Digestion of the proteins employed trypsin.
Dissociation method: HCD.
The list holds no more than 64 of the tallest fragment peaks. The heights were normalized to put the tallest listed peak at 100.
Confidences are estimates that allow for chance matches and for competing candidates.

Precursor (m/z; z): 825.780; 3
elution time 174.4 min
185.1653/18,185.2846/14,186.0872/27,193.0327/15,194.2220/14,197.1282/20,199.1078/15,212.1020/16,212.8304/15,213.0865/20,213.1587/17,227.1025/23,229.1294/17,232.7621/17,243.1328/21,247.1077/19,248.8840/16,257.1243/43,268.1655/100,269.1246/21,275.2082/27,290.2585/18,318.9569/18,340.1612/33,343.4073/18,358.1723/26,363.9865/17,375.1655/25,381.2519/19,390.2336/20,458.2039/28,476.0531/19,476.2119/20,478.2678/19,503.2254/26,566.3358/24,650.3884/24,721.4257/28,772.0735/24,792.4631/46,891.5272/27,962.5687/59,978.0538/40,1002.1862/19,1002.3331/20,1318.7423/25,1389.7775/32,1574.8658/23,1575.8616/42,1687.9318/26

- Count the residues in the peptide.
  24 amino acid residues.

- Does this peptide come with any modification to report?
  No, there is none to report.

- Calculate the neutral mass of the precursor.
  2474.318 Da, the result of (m/z minus 1.00728) times 3.

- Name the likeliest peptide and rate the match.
  AGQTYPAVLNAANEIAVAAFLDKK [0.99]

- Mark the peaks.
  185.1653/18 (internal-VL-28),185.2846/14 (none),186.0872/27 (internal-GQ),193.0327/15 (none),194.2220/14 (none),197.1282/20 (none),199.1078/15 (none),212.1020/16 (none),212.8304/15 (none),213.0865/20 (none),213.1587/17 (internal-VL),227.1025/23 (none),229.1294/17 (a3),232.7621/17 (none),243.1328/21 (internal-EI),247.1077/19 (none),248.8840/16 (none),257.1243/43 (b3),268.1655/100 (internal-PAV),269.1246/21 (none),275.2082/27 (y2),290.2585/18 (none),318.9569/18 (none),340.1612/33 (b4-18),343.4073/18 (none),358.1723/26 (b4),363.9865/17 (none),375.1655/25 (none),381.2519/19 (internal-PAVL),390.2336/20 (y3),458.2039/28 (none),476.0531/19 (none),476.2119/20 (none),478.2678/19 (none),503.2254/26 (b5-18),566.3358/24 (none),650.3884/24 (y5),721.4257/28 (y6),772.0735/24 (none),792.4631/46 (y7),891.5272/27 (y8),962.5687/59 (y9),978.0538/40 (y19^2),1002.1862/19 (none),1002.3331/20 (none),1318.7423/25 (y12),1389.7775/32 (y13),1574.8658/23 (y15),1575.8616/42 (y15 iso1),1687.9318/26 (y16)

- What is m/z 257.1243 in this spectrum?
  That's b3 at m/z 257.1243, in other words the first 3 residues (AGQ), charge 1+.

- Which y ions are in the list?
  y2, y3, y5, y6, y7, y8, y9, y12, y13, y15, y16 and y19.

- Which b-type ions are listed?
  b3 and b4.